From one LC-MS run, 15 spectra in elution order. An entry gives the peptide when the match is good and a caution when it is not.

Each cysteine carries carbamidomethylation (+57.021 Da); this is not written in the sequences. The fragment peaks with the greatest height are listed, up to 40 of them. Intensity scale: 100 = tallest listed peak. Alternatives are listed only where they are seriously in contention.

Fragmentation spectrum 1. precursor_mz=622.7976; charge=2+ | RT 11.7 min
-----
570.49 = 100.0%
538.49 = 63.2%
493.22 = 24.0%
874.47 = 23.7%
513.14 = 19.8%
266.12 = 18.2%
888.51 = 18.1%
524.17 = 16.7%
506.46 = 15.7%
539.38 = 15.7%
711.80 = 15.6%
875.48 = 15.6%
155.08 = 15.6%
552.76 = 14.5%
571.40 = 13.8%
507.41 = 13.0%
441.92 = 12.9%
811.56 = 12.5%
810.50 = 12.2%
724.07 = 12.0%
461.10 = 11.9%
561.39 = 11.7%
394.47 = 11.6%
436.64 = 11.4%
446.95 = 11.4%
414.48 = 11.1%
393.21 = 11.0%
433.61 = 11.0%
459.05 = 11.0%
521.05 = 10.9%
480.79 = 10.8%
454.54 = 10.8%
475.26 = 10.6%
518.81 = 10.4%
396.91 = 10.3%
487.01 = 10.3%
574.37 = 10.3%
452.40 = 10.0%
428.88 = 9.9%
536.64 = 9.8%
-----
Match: KLQPCHSSCK, more likely than not, 65%
Annotation: no ion series assigned

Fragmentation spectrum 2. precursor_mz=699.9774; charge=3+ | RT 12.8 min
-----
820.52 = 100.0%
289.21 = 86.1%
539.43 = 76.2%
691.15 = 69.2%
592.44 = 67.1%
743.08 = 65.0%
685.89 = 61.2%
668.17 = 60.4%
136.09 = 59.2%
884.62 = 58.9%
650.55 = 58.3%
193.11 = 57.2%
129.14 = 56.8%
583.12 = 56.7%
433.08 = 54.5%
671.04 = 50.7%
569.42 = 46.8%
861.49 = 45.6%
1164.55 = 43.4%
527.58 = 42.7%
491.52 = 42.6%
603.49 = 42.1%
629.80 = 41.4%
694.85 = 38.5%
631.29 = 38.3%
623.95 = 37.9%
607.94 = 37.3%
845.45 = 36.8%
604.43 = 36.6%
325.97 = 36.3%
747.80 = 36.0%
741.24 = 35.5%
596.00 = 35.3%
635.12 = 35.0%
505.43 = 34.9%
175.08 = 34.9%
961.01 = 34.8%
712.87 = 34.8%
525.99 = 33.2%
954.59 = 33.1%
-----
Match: QAPGPGAAGGCGPEAGGCRENK, about even, 60%
Annotation:
- 820.52: y7
- 491.52: b12²⁺
- 129.14: y1-H2O
- 668.17: y12²⁺ or b16²⁺

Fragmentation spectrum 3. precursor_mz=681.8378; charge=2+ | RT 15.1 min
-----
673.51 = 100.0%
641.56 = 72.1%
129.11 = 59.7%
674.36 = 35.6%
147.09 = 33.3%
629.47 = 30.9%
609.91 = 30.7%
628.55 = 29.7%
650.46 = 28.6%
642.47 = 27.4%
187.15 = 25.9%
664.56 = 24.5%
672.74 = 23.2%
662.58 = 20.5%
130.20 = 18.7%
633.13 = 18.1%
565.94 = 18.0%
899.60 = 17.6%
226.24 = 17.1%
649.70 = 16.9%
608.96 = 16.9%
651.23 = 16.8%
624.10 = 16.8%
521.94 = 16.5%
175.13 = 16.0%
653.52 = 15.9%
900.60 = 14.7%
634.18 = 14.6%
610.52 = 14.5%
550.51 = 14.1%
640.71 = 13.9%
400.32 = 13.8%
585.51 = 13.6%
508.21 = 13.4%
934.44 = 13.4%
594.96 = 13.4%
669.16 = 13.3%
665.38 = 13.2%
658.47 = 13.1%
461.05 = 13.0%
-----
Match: QGNKNDLEM(+15.99)GIK, about even, 50%
Annotation:
- 147.09: y1
- 899.60: b8
- 129.11: y1-H2O
- 400.32: a4
- 608.96: b11²⁺ or y11-H2O²⁺
- 672.74: prec-H2O²⁺

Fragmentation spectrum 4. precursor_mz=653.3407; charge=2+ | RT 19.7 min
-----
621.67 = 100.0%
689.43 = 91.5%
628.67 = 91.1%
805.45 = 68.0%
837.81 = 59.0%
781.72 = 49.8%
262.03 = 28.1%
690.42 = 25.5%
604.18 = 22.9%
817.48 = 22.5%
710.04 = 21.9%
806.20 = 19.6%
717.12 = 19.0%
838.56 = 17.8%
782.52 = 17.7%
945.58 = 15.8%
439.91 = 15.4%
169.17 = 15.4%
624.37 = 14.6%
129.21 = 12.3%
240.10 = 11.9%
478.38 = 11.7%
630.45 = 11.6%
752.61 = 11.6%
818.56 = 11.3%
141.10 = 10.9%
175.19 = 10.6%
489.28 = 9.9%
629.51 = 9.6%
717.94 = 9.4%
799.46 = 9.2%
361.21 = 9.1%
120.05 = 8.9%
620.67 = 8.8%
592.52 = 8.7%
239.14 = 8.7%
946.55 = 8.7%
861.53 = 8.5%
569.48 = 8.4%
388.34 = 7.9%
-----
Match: GGM(+15.99)VQKPGFGVGR, almost certain, 99%
Annotation:
- 175.19: y1
- 388.34: y4
- 592.52: y6
- 689.43: y7
- 817.48: y8
- 945.58: y9
- 262.03: b3
- 361.21: b4
- 489.28: b5
- 120.05: imm F
- 690.42: y7 iso1
- 818.56: y8 iso1
- 946.55: y9 iso1

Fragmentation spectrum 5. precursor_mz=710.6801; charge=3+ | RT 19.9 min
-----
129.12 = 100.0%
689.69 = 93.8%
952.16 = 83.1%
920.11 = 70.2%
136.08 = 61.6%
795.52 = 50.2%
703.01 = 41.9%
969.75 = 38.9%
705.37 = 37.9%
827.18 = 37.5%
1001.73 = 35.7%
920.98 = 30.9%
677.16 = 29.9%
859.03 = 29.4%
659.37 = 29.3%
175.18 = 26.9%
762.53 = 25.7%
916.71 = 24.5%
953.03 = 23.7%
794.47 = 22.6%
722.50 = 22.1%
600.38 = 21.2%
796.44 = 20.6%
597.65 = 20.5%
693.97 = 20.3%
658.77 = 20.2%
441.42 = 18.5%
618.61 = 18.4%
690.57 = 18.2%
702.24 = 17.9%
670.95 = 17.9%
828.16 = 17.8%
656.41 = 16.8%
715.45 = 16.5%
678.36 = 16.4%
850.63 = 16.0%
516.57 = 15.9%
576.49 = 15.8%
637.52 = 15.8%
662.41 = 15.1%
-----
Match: KVADEGSGPTAGDM(+15.99)AGLERPR, almost certain, 99%
Annotation:
- 175.18: y1
- 794.47: y16²⁺
- 859.03: y17²⁺
- 916.71: y18²⁺
- 952.16: y19²⁺
- 1001.73: y20²⁺
- 600.38: b6
- 702.24: b15²⁺
- 969.75: b20-H2O²⁺
- 659.37: a7

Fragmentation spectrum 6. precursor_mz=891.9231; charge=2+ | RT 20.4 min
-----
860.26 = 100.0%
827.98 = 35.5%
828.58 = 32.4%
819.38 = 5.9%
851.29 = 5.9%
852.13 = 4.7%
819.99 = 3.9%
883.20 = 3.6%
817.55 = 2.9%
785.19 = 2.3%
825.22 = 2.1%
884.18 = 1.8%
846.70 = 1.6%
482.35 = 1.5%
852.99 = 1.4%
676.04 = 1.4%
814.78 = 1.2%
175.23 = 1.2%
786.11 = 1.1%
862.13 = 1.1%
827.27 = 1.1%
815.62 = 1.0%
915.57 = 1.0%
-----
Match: RGGPGGPPGPLM(+15.99)EQM(+15.99)GGR, about even, 60%
Annotation:
- 175.23: y1
- 883.20: prec-H2O²⁺

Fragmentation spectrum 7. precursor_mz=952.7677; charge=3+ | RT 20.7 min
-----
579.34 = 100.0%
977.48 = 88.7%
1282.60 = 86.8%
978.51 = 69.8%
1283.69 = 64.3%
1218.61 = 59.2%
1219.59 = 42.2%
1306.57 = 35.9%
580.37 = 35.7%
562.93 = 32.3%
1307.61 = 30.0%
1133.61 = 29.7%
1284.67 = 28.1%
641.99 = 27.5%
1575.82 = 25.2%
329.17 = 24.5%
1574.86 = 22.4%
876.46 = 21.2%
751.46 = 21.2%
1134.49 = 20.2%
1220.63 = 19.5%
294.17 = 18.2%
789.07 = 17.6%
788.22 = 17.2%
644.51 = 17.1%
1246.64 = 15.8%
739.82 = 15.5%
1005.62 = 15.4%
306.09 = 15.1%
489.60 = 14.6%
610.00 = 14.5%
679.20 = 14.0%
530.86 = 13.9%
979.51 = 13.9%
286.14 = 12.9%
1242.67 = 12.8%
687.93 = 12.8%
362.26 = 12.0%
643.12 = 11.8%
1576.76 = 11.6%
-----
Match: YPDHMKQHDFFKSAM(+15.99)PEGYVQER, highly likely, 90%
Annotation:
- 751.46: y6
- 977.48: y8
- 489.60: y8²⁺
- 562.93: y9²⁺
- 1282.60: y11
- 641.99: y11²⁺
- 644.51: b5
- 1574.86: b12
- 788.22: b12²⁺
- 286.14: y2-H2O
- 978.51: y8 iso1
- 1283.69: y11 iso1
- 1575.82: b12 iso1

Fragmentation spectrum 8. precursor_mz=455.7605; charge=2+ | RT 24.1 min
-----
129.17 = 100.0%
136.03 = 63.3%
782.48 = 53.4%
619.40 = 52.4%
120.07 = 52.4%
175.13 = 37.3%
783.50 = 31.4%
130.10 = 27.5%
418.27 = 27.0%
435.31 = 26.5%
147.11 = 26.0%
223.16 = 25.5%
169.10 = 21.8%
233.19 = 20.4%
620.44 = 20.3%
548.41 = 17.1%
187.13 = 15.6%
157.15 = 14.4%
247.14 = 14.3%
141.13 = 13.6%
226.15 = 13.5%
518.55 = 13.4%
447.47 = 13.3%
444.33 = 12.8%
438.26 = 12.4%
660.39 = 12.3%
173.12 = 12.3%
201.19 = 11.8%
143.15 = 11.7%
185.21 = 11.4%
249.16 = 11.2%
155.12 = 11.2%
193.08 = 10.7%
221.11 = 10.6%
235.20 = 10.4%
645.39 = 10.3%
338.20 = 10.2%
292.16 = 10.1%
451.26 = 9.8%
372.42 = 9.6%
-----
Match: KYALPYR, almost certain, 99%
Annotation:
- 175.13: y1
- 338.20: y2
- 435.31: y3
- 548.41: y4
- 619.40: y5
- 782.48: y6
- 292.16: b2
- 157.15: y1-H2O
- 418.27: y3-NH3
- 136.03: imm Y
- 620.44: y5 iso1
- 783.50: y6 iso1

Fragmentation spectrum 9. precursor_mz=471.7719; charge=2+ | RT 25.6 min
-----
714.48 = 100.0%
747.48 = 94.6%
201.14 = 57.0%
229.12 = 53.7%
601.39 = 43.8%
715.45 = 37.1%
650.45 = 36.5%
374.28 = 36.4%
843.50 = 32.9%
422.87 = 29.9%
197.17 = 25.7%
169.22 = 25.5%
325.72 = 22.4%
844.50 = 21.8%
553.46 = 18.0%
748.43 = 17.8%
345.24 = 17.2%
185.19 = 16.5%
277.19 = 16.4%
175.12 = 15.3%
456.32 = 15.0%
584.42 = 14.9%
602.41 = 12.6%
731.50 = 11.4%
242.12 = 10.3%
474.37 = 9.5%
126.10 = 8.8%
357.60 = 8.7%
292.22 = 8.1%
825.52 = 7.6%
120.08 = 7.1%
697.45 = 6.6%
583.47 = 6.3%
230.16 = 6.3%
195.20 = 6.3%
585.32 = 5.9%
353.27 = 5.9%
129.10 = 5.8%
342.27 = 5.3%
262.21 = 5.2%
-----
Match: DLLNPKSR, highly likely, 95%
Annotation:
- 175.12: y1
- 262.21: y2
- 601.39: y5
- 714.48: y6
- 229.12: b2
- 342.27: b3
- 456.32: b4
- 553.46: b5
- 583.47: y5-H2O
- 584.42: y5-NH3
- 292.22: y5-H2O²⁺
- 697.45: y6-NH3
- 201.14: a2
- 585.32: y5-NH3 iso1
- 602.41: y5 iso1
- 715.45: y6 iso1

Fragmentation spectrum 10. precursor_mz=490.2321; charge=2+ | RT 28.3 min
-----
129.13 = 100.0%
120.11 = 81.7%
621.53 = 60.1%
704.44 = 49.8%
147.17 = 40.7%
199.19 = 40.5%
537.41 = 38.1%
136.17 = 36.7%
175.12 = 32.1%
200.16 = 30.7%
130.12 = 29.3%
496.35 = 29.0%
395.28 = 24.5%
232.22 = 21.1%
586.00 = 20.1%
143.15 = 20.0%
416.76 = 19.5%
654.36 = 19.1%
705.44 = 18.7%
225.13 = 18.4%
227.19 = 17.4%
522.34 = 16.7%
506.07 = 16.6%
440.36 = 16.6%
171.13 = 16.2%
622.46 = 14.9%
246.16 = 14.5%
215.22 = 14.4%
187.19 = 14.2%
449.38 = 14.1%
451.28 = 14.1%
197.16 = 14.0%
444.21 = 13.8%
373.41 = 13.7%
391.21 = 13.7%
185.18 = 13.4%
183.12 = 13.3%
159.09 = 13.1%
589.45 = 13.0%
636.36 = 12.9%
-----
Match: M(+15.99)NPYVPDK, about even, 60%
Annotation:
- 147.17: y1
- 621.53: y5
- 522.34: b4
- 129.13: y1-H2O
- 440.36: y4-H2O
- 120.11: a1
- 136.17: imm Y
- 622.46: y5 iso1

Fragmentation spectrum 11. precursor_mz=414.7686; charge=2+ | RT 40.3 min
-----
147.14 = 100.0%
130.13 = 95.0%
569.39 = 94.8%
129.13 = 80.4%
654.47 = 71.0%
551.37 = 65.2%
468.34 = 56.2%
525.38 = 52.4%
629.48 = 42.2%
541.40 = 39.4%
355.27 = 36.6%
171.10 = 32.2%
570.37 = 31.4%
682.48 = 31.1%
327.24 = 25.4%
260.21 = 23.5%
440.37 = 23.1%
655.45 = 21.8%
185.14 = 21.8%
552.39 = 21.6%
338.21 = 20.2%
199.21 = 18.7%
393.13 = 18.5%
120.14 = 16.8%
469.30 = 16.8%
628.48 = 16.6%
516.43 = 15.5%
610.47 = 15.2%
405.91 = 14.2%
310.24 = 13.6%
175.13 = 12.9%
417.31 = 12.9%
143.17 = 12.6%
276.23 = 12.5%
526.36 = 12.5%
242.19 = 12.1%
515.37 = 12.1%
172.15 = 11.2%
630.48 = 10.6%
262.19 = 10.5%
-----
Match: QALKQIK, less likely, 30%; or QALKQLK, less likely, 30%; or KLAQQIK, less likely, 15%
Annotation (top candidate):
- 147.14: y1
- 260.21: y2
- 516.43: y4
- 629.48: y5
- 569.39: b5
- 682.48: b6
- 129.13: y1-H2O
- 242.19: y2-H2O
- 551.37: b5-H2O
- 405.91: prec-H2O²⁺
- 570.37: b5 iso1
- 630.48: y5 iso1

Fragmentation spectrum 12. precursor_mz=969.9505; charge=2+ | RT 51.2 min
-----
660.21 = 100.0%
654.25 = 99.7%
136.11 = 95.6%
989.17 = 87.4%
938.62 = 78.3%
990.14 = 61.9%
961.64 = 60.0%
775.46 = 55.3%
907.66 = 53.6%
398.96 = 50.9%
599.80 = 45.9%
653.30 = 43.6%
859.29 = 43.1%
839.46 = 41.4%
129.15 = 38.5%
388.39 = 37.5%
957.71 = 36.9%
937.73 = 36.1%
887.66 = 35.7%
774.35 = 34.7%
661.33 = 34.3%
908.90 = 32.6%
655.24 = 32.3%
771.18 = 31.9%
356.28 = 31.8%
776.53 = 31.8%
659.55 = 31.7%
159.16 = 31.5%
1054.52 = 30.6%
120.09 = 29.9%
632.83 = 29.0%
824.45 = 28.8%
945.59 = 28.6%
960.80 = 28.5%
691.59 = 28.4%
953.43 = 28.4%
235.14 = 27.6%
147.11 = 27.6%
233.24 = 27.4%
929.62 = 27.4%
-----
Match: EKEHYCLADLASLM(+15.99)DK, about even, 55%
Annotation:
- 147.11: y1
- 129.15: y1-H2O
- 960.80: prec-H2O²⁺
- 136.11: imm Y

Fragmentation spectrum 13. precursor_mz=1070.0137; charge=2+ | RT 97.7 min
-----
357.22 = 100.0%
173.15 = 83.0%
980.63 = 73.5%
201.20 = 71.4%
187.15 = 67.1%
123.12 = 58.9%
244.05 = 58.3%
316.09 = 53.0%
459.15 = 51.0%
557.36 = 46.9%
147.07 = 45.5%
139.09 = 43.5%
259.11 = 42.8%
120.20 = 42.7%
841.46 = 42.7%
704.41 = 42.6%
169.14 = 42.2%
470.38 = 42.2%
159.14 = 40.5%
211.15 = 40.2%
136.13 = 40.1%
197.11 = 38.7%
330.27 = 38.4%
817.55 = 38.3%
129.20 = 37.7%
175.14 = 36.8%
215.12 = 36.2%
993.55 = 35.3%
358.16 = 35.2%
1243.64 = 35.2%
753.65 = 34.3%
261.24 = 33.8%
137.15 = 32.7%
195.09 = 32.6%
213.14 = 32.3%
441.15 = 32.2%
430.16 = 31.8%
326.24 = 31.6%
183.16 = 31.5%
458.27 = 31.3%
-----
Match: DAGLTPDLLSYAAALQCM(+15.99)GR, highly likely, 90%
Annotation:
- 175.14: y1
- 993.55: y9
- 1243.64: y11
- 841.46: y15²⁺
- 187.15: b2
- 244.05: b3
- 357.22: b4
- 458.27: b5
- 169.14: b2-H2O
- 159.14: a2
- 136.13: imm Y
- 358.16: b4 iso1

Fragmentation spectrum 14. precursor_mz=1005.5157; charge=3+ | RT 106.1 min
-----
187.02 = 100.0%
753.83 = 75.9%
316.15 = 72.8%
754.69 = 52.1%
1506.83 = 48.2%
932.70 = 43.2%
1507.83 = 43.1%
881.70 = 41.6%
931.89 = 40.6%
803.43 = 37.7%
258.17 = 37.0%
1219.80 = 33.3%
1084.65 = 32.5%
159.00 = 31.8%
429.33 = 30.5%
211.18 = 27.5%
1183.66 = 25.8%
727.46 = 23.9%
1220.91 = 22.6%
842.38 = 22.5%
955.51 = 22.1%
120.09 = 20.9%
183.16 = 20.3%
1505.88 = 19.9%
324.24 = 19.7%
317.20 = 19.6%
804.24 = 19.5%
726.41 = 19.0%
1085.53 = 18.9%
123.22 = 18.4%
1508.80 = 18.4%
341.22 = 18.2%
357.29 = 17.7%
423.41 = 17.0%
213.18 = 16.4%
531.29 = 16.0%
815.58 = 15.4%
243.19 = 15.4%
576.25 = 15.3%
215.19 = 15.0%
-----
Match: VEPPTVEETLADVQPLLPEEAPREEAR, about even, 60%
Annotation:
- 1183.66: y10
- 1506.83: y13
- 753.83: y13²⁺
- 423.41: b4
- 881.70: b8
- 803.43: b15²⁺
- 357.29: y3-H2O
- 211.18: b2-H2O
- 1507.83: y13 iso1

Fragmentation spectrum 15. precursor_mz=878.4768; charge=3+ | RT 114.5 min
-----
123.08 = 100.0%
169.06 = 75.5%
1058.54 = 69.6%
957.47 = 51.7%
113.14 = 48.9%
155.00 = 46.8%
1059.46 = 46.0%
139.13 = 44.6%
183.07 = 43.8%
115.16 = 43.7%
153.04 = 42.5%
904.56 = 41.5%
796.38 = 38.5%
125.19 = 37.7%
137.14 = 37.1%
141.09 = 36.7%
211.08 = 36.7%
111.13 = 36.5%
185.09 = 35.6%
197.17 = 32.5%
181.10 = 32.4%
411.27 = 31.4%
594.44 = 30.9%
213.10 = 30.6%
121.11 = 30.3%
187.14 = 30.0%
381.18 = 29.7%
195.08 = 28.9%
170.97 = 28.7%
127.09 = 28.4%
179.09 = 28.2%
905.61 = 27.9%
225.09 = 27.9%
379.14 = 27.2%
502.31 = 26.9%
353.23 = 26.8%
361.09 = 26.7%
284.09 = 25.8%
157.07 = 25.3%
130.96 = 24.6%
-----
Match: unassigned

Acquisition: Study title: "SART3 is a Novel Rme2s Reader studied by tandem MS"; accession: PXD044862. The sample is from Homo sapiens. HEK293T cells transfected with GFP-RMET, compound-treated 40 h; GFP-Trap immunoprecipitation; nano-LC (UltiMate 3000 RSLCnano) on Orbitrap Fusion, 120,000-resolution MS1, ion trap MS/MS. Conditions of this sample: strain: HEK293T; material: cells; extract: GFP-Trap immunoprecipitation. Cleavage enzyme: trypsin. The measurements used Orbitrap Fusion as the mass spectrometer and HCD for fragmentation. Expect fragment mass errors of up to 0.5 m/z.